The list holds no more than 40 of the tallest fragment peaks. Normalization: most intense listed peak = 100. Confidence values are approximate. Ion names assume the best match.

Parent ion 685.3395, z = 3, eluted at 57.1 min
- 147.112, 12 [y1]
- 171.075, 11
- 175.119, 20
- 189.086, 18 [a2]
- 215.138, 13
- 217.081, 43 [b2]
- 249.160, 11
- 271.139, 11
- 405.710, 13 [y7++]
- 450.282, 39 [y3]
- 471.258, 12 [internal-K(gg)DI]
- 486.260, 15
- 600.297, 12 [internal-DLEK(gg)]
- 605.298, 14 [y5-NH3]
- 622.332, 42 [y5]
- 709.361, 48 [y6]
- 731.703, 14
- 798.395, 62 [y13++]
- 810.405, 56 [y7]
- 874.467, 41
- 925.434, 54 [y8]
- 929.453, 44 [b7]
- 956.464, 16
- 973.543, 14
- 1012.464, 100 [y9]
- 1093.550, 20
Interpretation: TDLEK(gg)DIISDTSGDFRK
Confidence: secure
Formula: C86H140N24O34
Theoretical neutral mass: 2052.9964 Da
Matched intensity: 75%
Cleavages seen: 10 of 16
Protein match: Annexin A2 (Anxa2, P07356)
Neutral mass: 2052.997 Da

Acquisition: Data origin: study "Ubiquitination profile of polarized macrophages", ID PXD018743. This one is from Mus musculus. Experimental condition: material: macrophages; treatment: vehicle (PBS); extract: K-ε-GG ubiquitin remnant peptide enrichment. Digestion: trypsin. Instrument = Q Exactive; fragmentation = HCD.